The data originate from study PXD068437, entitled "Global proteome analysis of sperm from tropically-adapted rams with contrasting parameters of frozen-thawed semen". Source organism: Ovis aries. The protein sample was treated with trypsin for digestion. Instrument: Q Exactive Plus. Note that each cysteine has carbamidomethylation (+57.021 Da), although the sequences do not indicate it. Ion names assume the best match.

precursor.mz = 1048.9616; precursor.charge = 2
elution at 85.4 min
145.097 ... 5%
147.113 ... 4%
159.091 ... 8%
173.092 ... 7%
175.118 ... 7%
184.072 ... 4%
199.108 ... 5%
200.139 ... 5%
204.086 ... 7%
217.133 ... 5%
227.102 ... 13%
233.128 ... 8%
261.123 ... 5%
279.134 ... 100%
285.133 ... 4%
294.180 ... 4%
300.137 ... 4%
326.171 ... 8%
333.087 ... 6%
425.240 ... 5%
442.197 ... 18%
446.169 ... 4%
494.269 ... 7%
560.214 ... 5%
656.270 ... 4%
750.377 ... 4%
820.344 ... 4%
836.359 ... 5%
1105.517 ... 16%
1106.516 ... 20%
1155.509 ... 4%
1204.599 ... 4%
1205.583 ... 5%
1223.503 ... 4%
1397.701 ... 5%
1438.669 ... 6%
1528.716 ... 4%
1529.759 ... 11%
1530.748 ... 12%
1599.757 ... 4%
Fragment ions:
- 279.134: y2 +PY
- 442.197: y3 +Y
- 560.214: b5
- 836.359: b7 +LY
- 1223.503: b10 +EEE
- 261.123: y2-H2O
- 656.270: b6-NH3
- 200.139: a2
- 333.087: internal CGD
- 446.169: internal LCGD
Proposed peptides:
- NLCGDLYEEEYGVIYPY 0.90
PTMs: only the fixed ones
Calculated mass: 2095.9085 Da
Mass error: +0.1 ppm
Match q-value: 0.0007
Residues whose order the peaks leave open: N1-D5, L6-Y7, Y11-I14, P16-Y17